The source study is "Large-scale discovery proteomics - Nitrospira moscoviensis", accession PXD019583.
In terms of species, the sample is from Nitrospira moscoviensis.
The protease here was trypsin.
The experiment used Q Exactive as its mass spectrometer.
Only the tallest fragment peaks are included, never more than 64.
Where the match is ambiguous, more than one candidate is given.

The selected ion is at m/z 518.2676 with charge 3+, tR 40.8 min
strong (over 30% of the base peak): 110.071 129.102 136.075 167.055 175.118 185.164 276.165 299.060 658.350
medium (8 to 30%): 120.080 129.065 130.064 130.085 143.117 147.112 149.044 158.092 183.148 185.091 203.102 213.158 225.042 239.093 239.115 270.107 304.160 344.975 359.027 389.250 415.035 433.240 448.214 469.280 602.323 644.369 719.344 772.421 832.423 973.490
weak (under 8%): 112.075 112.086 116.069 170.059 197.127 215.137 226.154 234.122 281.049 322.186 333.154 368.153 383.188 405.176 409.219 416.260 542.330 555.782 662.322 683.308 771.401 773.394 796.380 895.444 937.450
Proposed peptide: VLETHTVDPLGDTR [0.99]
Formula: C66H109N19O24
Calculated monoisotopic mass: 1551.7893 Da
Share of listed intensity explained: 34%
Source protein: Sigma-54 dependent DNA-binding response regulator (NITMOv2_0987, A0A0K2G992)
Residues: 249-262
Protein's organism: Nitrospira moscoviensis
Precursor neutral mass: 1551.781 Da
What each peak is:
mz,ion
276.165,y2
175.118,y1
658.350,y6
185.164,a2
110.071,imm H
448.214,y4
213.158,b2
973.490,y9
158.092,y1-NH3
895.444,b8
555.782,y10 2+
383.188,DPLG internal
368.153,ETH internal
112.086,imm R-NH3